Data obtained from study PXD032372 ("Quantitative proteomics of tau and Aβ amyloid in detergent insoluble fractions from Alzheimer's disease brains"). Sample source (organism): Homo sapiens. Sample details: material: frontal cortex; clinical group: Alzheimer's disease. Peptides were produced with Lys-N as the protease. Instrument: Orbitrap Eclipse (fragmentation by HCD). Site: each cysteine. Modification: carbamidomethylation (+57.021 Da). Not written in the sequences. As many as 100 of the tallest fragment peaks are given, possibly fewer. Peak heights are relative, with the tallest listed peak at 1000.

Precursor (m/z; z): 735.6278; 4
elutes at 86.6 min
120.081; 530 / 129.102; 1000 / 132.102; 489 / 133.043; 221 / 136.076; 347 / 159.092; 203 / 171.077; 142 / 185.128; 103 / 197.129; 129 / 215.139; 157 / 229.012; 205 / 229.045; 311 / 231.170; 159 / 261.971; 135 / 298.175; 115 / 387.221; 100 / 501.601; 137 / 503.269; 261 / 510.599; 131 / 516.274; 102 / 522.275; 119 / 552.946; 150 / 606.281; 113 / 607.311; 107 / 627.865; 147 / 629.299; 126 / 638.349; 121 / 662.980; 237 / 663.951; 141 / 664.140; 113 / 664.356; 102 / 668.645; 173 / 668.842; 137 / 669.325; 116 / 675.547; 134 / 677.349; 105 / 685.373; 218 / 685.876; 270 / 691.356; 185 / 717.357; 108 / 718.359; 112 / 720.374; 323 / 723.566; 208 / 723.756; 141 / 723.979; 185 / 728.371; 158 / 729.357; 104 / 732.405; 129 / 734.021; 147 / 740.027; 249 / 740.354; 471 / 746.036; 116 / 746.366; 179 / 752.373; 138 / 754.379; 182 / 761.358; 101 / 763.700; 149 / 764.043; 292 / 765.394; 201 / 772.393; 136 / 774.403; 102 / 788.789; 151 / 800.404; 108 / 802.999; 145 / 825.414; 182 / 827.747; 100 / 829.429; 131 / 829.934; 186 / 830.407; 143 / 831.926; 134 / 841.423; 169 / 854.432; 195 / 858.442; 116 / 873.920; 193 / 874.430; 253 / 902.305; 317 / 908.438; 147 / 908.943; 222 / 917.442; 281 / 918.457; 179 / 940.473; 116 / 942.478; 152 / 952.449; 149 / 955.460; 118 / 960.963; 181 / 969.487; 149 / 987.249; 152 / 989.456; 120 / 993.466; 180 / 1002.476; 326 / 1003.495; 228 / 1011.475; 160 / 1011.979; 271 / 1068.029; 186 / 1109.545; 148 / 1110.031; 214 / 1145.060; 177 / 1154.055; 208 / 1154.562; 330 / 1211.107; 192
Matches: {"KAVVKTFHETLDCCGSSTLTALTTSVL": "very likely, 90%"}
PTMs: only the fixed ones | Explained intensity: 32% | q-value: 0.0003 | Protein: CD81 antigen (CD81, P60033) | Residues: 144-170 | Protein's organism: Homo sapiens | Order not fixed by the main ion series: K1-L11, C14-G15, L22-S25
Fragment ions: 132.10 y1+ | 231.17 y2+ | 627.87 b11++ | 685.37 b12++ | 765.39 b13++ | 510.60 b13+++ | 873.92 b15++ | 917.44 b16++ | 960.96 b17++ | 1011.48 b18++ | 1068.03 b19++ | 746.04 b20+++ | 1154.06 b21++ | 908.44 b16-H2O++ | 952.45 b17-NH3++ | 1002.48 b18-H2O++ | 1109.55 b20-H2O++ | 1110.03 b20-NH3++ | 1145.06 b21-H2O++ | 120.08 F immonium | 133.04 C(cam) immonium | 685.88 b12++ isotope | 746.37 b20+++ isotope | 874.43 b15++ isotope | 908.94 b16-H2O++ isotope | 1011.98 b18++ isotope | 1154.56 b21++ isotope